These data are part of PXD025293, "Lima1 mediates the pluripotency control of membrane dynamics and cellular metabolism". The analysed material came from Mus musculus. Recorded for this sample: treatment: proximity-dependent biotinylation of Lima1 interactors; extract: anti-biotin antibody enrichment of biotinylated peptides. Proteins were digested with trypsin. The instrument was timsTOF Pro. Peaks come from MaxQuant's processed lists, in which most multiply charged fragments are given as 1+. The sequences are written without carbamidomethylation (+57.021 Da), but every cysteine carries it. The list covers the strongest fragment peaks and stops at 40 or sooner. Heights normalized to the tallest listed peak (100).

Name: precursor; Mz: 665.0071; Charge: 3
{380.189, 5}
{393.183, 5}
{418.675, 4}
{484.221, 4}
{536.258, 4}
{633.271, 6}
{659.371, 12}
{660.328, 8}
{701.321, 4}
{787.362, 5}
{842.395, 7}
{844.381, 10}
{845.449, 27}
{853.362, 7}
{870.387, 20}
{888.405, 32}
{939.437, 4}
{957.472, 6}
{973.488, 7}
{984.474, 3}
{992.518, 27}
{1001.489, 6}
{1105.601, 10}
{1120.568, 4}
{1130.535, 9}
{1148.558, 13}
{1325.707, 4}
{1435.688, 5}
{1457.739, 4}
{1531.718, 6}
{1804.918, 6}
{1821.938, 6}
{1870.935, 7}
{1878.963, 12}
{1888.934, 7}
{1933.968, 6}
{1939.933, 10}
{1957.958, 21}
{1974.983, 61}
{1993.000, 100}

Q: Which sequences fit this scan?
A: NGGGHINHTIFWTNLSPK
Conf.: almost certain, 99%

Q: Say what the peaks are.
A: {"b(6)": 536.26, "b(7)-NH3": 633.27, "y(6)": 659.37, "b(8)": 787.36, "y(7)": 845.45, "b(9)-H2O": 870.39, "b(9)": 888.41, "a(10)": 973.49, "y(8)": 992.52, "b(10)": 1001.49, "y(9)": 1105.60, "a(11)": 1120.57, "b(11)": 1148.56, "y(11)-H2O": 1325.71, "b(13)": 1435.69, "y(12)": 1457.74, "b(14)-H2O": 1531.72, "y(16)-NH3": 1804.92, "y(16)": 1821.94, "y(17)": 1878.96, "precursor": 1993.00}

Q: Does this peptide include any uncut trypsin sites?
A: No missed sites.

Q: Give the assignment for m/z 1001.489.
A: m/z 1001.489 is b(10): the first 10 residues (NGGGHINHTI), charge 1+.